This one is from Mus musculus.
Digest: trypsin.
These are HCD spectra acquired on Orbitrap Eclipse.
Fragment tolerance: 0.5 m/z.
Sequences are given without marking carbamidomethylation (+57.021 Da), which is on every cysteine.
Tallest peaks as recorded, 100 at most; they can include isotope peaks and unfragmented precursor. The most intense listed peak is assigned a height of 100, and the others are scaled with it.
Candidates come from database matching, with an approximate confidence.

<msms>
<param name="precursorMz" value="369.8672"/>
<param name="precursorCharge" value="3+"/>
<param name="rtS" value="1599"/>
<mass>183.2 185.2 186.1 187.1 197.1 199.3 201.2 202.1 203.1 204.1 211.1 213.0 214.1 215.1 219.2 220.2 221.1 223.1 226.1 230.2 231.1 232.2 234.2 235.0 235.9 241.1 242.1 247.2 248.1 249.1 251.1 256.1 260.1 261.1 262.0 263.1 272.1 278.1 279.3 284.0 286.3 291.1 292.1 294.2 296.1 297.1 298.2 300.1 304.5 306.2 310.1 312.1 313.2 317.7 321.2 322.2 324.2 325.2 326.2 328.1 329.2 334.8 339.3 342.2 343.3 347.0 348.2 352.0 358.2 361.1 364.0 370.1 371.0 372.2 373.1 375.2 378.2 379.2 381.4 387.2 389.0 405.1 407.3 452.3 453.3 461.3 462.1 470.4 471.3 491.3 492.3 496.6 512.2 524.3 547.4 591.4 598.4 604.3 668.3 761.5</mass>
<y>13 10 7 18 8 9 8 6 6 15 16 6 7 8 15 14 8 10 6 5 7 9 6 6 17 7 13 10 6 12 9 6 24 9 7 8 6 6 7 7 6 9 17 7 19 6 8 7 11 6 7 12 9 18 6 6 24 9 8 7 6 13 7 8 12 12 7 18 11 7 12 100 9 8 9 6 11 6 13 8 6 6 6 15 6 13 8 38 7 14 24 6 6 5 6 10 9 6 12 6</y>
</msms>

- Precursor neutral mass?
  The value is 1106.580 Da, the product of (m/z − 1.00728) and 3.

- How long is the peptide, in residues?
  Length: 9 residues.

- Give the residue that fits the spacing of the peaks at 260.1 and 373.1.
  Measured gap 113.0 versus residue mass 113.1: a match to leucine or isoleucine (L/I).

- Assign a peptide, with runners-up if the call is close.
  DACYKPIIK
Chance of being right: 99%

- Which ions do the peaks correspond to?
  y2	260.1
y3	373.1
y4	470.4
y4²⁺	235.9
y5	598.4
y6	761.5
y6²⁺	381.4
y7²⁺	461.3
b2	187.1
b3	347.0
precursor-H2O³⁺	364.0
y4 isotope	471.3

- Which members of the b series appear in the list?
  b2 and b3.

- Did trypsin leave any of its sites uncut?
  Missed cleavages: none.

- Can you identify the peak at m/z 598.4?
  That's y5 at m/z 598.4, in other words the last 5 residues (KPIIK), charge 1+.

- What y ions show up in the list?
  y2, y3, y4, y5, y6 and y7.